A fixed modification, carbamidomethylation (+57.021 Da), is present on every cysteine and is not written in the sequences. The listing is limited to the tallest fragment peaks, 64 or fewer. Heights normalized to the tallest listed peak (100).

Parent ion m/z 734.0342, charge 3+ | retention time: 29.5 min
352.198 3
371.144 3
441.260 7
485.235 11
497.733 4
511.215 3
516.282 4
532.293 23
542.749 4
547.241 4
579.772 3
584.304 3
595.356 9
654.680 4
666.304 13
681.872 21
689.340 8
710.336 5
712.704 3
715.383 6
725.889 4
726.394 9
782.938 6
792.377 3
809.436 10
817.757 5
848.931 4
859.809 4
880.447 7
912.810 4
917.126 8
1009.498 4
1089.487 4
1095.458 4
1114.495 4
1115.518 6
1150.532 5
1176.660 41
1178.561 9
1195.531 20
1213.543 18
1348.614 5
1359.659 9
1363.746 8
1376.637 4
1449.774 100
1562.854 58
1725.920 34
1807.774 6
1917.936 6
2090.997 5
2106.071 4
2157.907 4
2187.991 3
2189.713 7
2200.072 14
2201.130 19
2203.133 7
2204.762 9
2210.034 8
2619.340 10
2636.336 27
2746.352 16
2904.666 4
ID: SDGNTYLSWLQQRPGQPPR
Estimated probability: 0.75
Neutral mass: 2199.081 Da
Peaks accounted for:
- y3-NH3, 352.198
- y9(2+), 532.293
- y11(2+), 681.872
- y10, 1176.660
- y12, 1449.774
- y13, 1562.854
- y14, 1725.920

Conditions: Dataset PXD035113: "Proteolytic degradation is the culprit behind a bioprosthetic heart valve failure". Source organism: Homo sapiens. Proteolytic enzyme: trypsin. The peptides were measured on maXis.